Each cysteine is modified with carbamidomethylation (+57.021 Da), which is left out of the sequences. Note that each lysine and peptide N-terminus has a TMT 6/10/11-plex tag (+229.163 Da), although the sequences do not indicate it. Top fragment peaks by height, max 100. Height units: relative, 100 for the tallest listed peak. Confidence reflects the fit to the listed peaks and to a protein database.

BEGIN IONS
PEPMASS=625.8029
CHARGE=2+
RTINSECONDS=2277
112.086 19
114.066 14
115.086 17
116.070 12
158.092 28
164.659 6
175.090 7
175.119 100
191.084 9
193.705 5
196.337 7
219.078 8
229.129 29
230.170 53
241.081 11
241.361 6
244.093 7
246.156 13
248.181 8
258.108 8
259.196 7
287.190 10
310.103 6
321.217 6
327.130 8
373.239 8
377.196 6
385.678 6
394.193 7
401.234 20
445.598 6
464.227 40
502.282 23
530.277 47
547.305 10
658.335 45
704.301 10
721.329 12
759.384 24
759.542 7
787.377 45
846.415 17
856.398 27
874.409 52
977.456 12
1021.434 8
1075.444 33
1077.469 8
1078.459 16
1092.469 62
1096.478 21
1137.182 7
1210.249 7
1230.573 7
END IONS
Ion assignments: 112.086 is imm R-NH3, 158.092 is y1-NH3, 175.119 is y1, 191.084 is internal-SM-CO, 219.078 is internal-SM, 229.129 is y2-NH3, 230.170 is tag ion, 244.093 is internal-NE, 246.156 is y2, 258.108 is internal-EQ, 259.196 is a1, 287.190 is b1, 373.239 is a2, 377.196 is y3, 401.234 is b2, 464.227 is y4, 502.282 is a3, 530.277 is b3, 658.335 is b4, 704.301 is y6-NH3, 721.329 is y6, 759.384 is a5, 787.377 is b5, 846.415 is a6, 856.398 is b6-H2O, 874.409 is b6
Possible sequences:
  GNEQESMAR (0.99)
Chemical formula: C46[13C]4H84N15[15N]O19S; Theoretical neutral mass: 1249.5924 Da; Mass error: -0.9 ppm; Intensity explained: 67%; Backbone bonds with an ion: 8 of 8; Protein's organism: Homo sapiens

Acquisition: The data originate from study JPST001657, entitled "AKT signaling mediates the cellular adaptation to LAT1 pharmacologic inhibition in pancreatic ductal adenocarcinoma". This one is from Homo sapiens. The study asks how pancreatic cancer cells adapt to pharmacologic inhibition of the amino acid transporter LAT1. MIA PaCa-2 cells were treated with the LAT1 inhibitor JPH203, and a second experiment combined it with the AKT inhibitor MK-2206. Each experiment is one TMT-multiplexed set: the phosphoproteomics set was enriched by IMAC and run as several fractions, and the combination set was run as two runs. The sample: strain: MIA PaCa-2; material: cells. Protein cleavage by trypsin. Acquisition was done on Q Exactive.